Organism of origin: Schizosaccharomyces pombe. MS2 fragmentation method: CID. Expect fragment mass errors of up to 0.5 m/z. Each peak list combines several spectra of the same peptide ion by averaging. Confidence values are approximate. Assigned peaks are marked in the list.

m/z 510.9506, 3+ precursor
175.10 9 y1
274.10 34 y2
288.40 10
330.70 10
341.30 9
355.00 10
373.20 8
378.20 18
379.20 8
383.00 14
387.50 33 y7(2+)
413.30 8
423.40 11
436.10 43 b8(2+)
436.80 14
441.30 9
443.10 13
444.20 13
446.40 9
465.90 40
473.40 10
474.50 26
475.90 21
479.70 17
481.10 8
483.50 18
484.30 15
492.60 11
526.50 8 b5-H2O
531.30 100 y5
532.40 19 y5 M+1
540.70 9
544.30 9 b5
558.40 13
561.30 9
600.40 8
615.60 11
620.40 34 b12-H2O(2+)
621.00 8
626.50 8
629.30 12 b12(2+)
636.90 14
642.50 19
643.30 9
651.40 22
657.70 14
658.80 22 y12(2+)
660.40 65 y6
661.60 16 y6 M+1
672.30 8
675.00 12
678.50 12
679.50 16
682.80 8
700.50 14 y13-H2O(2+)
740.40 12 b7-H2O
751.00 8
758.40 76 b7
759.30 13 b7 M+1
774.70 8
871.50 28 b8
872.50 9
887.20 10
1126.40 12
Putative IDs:
* ITDLTDVLEGSIVR, 99%
PTMs: none; Formula: C66H115N17O24; Intensity explained: 49%; Residues the ladder does not order: I1-T2, D3-T5, D6-V7, G10-I12